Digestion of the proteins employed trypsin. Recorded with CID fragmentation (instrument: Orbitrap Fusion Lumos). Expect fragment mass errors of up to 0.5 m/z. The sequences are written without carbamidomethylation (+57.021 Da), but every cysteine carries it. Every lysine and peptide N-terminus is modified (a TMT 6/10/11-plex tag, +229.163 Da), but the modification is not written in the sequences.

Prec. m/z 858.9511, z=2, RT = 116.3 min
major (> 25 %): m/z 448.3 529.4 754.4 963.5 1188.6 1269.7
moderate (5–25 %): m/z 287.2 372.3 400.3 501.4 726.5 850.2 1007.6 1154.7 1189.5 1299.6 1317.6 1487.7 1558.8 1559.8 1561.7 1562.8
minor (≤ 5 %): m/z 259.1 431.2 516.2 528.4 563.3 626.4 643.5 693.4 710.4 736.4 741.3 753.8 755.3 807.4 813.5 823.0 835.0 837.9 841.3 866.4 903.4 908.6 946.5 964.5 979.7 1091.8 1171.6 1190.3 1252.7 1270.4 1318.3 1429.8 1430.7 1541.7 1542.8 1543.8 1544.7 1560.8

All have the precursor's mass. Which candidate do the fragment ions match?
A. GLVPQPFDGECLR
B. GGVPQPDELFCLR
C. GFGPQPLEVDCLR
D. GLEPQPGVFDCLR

Answer: D

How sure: almost certain, 99%
Ion assignments:
b1	287.2
a2	372.3
b2	400.3
y3	448.3
a3	501.4
b3	529.4
y4	563.3
b4	626.4
y5	710.4
a5	726.5
b5	754.4
b5 M+1	755.3
p-H2O++	850.2
b7	908.6
y8-NH3	946.5
y8	963.5
y8 M+1	964.5
a8	979.7
b8	1007.6
b9	1154.7
y10-NH3	1171.6
y10	1188.6
y10 M+1	1189.5
b10	1269.7
y11-H2O	1299.6
y11	1317.6
b11	1429.8
y12	1430.7
b12	1542.8
b12 M+1	1543.8